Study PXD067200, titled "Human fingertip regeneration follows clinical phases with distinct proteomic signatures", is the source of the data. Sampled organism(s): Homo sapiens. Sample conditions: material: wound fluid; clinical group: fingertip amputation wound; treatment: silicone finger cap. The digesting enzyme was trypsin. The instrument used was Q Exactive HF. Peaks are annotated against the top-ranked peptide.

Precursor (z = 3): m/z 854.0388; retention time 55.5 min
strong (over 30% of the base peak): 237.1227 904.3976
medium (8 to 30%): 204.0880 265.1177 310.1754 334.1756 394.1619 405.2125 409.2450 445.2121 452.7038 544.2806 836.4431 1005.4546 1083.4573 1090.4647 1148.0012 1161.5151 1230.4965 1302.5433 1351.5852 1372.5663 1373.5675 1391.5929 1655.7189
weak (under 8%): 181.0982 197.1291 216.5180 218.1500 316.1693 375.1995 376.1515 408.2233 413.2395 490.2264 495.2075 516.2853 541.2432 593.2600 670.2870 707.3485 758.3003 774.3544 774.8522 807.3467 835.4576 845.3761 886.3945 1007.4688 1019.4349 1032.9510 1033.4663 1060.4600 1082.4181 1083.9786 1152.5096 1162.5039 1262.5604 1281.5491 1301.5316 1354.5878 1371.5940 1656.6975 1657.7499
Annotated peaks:
218.1500 → y2
541.2432 → y4
670.2870 → y5
807.3467 → y6
904.3976 → y7
452.7038 → y7++
1019.4349 → y8
1090.4647 → y9
1161.5151 → y10
1033.4663 → y17++
1083.9786 → y18++
265.1177 → b2
394.1619 → b3
495.2075 → b4
886.3945 → y7-H2O
376.1515 → b3-H2O
237.1227 → a2
Leading candidate: TYETTLEK[Trimethyl]C[Carbamidomethyl]C[Carbamidomethyl]AAADPHEC[Carbamidomethyl]YAK
How sure: 0.80
Measured neutral mass: 2559.095 Da